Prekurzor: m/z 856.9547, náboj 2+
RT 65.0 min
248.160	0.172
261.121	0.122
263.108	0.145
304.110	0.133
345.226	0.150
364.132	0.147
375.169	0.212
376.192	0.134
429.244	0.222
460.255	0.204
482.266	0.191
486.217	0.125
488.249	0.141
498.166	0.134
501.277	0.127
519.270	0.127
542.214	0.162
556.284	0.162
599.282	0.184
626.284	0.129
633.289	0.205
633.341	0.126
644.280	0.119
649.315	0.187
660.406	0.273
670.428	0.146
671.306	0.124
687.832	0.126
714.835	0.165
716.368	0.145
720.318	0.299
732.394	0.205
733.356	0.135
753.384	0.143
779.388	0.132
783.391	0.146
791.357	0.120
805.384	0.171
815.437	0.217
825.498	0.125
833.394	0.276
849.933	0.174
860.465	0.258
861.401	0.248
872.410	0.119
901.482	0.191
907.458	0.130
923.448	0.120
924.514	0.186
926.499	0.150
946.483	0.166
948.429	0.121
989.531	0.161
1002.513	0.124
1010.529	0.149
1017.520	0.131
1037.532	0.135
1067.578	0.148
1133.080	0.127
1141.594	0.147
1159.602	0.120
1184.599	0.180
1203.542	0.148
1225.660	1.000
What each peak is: 660.406 -> y6, 1225.660 -> y11, 261.121 -> b2, 375.169 -> b3, 488.249 -> b4, 460.255 -> a4
Peptide call: YPNLPASFYPFVLGK
Reliability: 90%
Mods: none; Formula: C86H121N17O20; Theoretical neutral mass: 1711.8974 Da; Cleavages seen: 4 of 14; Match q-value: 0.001; Measured neutral mass: 1711.895 Da

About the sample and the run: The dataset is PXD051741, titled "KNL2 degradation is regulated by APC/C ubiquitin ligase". Material from Arabidopsis thaliana was analysed. Recorded for this sample: extract: IgG bead affinity purification, in-gel tryptic digest. The digest was prepared with trypsin. Analysis was carried out on maXis.